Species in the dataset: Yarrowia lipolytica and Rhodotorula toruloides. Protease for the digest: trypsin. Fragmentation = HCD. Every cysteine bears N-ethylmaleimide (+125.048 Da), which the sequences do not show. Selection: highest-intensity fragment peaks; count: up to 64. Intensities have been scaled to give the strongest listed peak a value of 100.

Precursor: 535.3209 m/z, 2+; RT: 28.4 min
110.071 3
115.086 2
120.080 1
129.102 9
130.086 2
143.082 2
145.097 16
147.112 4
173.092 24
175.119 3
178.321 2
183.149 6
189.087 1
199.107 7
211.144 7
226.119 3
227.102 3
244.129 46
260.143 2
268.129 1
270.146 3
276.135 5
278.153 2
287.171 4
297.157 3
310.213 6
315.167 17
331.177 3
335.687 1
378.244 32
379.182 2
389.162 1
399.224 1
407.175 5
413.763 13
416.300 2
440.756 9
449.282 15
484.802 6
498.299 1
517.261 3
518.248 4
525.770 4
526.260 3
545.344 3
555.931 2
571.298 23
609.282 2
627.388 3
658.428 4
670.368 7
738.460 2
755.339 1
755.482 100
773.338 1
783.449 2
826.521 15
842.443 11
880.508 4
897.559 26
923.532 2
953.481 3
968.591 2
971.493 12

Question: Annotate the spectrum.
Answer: 147.112 -> y1 +K, 416.300 -> y3 +RI, 545.344 -> y4 +E, 658.428 -> y5 +I, 755.482 -> y6 +P, 378.244 -> y6++, 826.521 -> y7 +A, 413.763 -> y7++, 897.559 -> y8 +A, 449.282 -> y8++, 968.591 -> y9 +A, 484.802 -> y9++, 173.092 -> b2 +TA, 244.129 -> b3 +A, 315.167 -> b4 +A, 923.532 -> b9, 129.102 -> y1-H2O, 130.086 -> y1-NH3, 738.460 -> y6-NH3, 226.119 -> b3-H2O, 297.157 -> b4-H2O, 145.097 -> a2, 287.171 -> a4, 115.086 -> internal-AA-CO, 143.082 -> internal-AA, 183.149 -> internal-PI-CO, 211.144 -> internal-PI

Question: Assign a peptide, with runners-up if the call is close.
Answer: TAAAPIERIK
Posterior probability: 99%
Next best: n/a
Probably mixed in: TSPIVPGQNR, charge 2, m/z 534.79; its peaks: 175.119 -> y1, 189.087 -> b2, 399.224 -> b4, 571.298 -> y5, 670.368 -> y6, 783.449 -> y7, 880.508 -> y8